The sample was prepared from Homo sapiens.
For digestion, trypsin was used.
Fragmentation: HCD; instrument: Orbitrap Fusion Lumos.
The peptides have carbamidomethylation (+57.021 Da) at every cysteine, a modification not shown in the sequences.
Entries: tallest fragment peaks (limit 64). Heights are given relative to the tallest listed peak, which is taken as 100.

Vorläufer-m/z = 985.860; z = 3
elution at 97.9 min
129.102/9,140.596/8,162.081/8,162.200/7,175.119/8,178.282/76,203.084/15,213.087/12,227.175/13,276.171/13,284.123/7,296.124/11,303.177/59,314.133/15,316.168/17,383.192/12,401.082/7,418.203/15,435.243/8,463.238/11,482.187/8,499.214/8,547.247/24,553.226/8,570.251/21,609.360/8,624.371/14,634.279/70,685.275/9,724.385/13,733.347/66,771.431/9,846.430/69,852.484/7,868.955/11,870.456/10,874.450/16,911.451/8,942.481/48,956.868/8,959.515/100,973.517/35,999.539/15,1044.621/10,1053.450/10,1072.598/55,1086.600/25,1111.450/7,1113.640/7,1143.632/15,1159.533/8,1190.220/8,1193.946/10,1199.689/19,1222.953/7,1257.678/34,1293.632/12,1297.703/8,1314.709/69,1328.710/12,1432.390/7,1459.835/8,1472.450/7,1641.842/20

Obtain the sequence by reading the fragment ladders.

Neutral precursor mass: 2954.558 Da, from m/z 985.860 at charge 3+.

From a start of water plus a proton (19.018), the y ions read from the C-terminal end:
y1 175.119: +156.101 = R
y2 303.177: +128.058 = Q
y3 418.203: +115.026 = D
y4 547.247: +129.044 = E
y5 634.279: +87.032 = S
y6 733.347: +99.068 = V
y7 846.430: +113.083 = L/I
y8 959.515: +113.085 = L/I
y9 1072.598: +113.083 = L/I
y10 1143.632: +71.034 = A
y11 1257.678: +114.046 = N
y12 1328.710: +71.032 = A
y? 1641.842: +313.132 = residues not identified by this step
What remains between the final y ion and the whole peptide (MH+)? 1313.72 = residues not identified by this step

b series, read from the N-terminus, starting from a proton (1.007):
b2 203.084: +202.077 = possibly A + M, or D + S, or T + T (order not shown)
b3 316.168: +113.084 = L/I
b4 463.238: +147.070 = F
b? 874.450: +411.212 = residues not identified by this step
b? 973.517: +99.067 = V
b? 1086.600: +113.083 = L/I
b? 1199.689: +113.089 = L/I
b? 1314.709: +115.020 = D

These steps get as far as <gap 202.077>LF<gap 411.212>VLLD<gap 313.132>ANALLLVSEDQR, leaving the gaps open. Leu and Ile weigh the same, so both are written L.

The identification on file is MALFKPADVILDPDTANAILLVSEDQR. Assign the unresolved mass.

The gap of 202.077 is MA, calculated 202.078.
The gap of 411.212 is KPAD, calculated 411.212.
The gap of 313.132 is PDT, calculated 313.127.
Total: 2954.542 Da calculated, 2954.558 Da from the precursor.

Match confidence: 99%
Fragment assignments: 175.12 [y1 +R], 303.18 [y2 +Q], 418.20 [y3 +D], 547.25 [y4 +E], 634.28 [y5 +S], 733.35 [y6 +V], 846.43 [y7 +L], 959.52 [y8 +L], 1072.60 [y9 +I], 1143.63 [y10 +A], 1257.68 [y11 +N], 1328.71 [y12 +A], 1641.84 [y15 +PDT], 203.08 [b2 +MA], 316.17 [b3 +L], 463.24 [b4 +F], 874.45 [b8], 973.52 [b9 +V], 1086.60 [b10 +I], 1199.69 [b11 +L], 1314.71 [b12 +D], 942.48 [b18++], 435.24 [a4], 213.09 [int. DP], 227.18 [int. IL], 276.17 [int. FK], 284.12 [int. PAD], 296.12 [int. PDT-H2O], 314.13 [int. PDT], 383.19 [int. PADV], 499.21 [int. PDTAN], 570.25 [int. PDTANA], 609.36 [int. PADVIL]